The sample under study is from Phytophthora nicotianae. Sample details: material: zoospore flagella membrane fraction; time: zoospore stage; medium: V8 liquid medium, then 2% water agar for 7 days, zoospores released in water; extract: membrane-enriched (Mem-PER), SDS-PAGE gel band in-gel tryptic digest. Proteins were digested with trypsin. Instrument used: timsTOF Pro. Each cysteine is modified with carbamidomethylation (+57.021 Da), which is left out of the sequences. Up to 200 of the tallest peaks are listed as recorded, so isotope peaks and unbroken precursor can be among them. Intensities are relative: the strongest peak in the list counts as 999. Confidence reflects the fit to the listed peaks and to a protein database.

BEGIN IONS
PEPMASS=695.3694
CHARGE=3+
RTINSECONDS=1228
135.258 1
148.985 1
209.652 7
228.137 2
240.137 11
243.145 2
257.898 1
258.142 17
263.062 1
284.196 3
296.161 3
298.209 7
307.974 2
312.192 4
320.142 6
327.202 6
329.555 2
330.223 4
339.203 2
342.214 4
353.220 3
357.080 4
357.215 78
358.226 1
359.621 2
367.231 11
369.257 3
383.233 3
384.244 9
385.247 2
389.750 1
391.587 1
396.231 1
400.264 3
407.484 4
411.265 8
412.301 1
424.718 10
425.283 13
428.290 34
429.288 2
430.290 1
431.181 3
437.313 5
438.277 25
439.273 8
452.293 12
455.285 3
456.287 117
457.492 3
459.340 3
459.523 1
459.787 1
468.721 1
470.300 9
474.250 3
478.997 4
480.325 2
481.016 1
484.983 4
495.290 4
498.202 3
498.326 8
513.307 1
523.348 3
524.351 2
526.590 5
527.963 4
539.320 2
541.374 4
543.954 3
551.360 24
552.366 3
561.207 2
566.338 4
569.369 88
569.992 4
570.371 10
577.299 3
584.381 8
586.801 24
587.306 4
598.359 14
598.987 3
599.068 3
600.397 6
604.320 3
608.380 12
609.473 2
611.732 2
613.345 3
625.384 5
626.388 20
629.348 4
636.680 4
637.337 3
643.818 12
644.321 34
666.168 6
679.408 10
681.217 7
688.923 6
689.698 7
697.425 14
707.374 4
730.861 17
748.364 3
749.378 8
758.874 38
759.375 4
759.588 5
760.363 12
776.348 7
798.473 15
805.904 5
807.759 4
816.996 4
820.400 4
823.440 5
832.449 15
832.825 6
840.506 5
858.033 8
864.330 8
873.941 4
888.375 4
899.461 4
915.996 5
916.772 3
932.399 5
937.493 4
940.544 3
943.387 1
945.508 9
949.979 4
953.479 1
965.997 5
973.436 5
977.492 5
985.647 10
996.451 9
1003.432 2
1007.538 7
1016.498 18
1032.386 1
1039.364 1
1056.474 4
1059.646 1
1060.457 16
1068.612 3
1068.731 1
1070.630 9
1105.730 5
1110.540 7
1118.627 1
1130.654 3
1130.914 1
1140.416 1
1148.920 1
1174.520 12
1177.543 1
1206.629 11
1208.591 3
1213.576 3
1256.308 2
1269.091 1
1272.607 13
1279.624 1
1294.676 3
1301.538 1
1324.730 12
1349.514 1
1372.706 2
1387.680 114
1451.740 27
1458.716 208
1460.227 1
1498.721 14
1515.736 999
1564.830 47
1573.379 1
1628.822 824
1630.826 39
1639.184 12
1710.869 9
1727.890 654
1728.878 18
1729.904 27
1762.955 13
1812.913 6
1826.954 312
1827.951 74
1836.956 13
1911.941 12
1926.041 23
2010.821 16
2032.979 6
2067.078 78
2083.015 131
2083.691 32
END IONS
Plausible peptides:
1) ASVVVIGATNRPNSM[Oxidation]DPALR [0.99]
Molecular formula: C87H150N28O29S
Calculated mass: 2083.0844 Da
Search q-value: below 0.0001
Order not fixed by the main ion series: A1-S2, P12-D16, P17-R20
Fragment ions:
240.137	b3-H2O
258.142	b3
339.203	b4-H2O
342.214	y3-NH3
357.215	b4
385.247	int. SVVV
428.290	a5
438.277	b5-H2O
439.273	y4-NH3
456.287	b5
541.374	a6
551.360	b6-H2O
552.366	b6-H2O isotope
569.369	b6
570.371	b6 isotope
586.801	y10++
587.306	y10++ isotope
608.380	b7-H2O
626.388	b7
643.818	y11++
679.408	b8-H2O
689.698	p-NH3+++
697.425	b8
798.473	b9
805.904	b16-H2O++
1016.498	y9
1068.612	b11
1387.680	y12
1451.740	y14-CH4SO
1458.716	y13
1498.721	y14-NH3
1515.736	y14
1564.830	y15-CH4SO
1628.822	b16
1710.869	y16-NH3
1727.890	y16
1762.955	y17-CH4SO
1826.954	y17
1827.951	y17 isotope
1926.041	y18